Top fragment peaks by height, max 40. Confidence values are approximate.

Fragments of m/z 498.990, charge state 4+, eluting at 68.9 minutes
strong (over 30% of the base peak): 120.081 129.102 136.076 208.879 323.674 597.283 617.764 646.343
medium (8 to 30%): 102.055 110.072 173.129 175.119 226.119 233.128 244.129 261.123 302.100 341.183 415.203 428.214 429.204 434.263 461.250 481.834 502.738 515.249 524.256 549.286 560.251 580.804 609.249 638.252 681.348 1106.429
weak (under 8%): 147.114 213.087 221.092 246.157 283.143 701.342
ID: KAMEHPYFDDLPDKSSL
Chance of being right: 99%
Other possibilities: none close
Molecular formula: C89H133N21O29S; Theoretical neutral mass: 1991.9299 Da; Measured neutral mass: 1991.931 Da; Order taken from the database: K1-H5, P6-Y7, K14-L17
Peak identities:
y4	434.263
y5	549.286
y6	646.343
y6++	323.674
b5	597.283
b7++	429.204
b8++	502.738
b9++	560.251
b10++	617.764
b10-NH3++	609.249
int(PD)	213.087
int(PY-CO)	233.128
int(DK)	244.129
int(PY)	261.123
int(PDK)	341.183
int(PDKS)	428.214
int(PDKSS)	515.249
int(PYFDD)	638.252
imm E	102.055
imm H	110.072
imm F	120.081
imm Y	136.076

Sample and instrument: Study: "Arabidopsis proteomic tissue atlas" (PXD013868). The biological source of the sample is Arabidopsis thaliana. The sample: strain: Columbia-0; genotype: wild type. The protease used was trypsin. The instrument was Q Exactive HF, and the fragmentation method was HCD.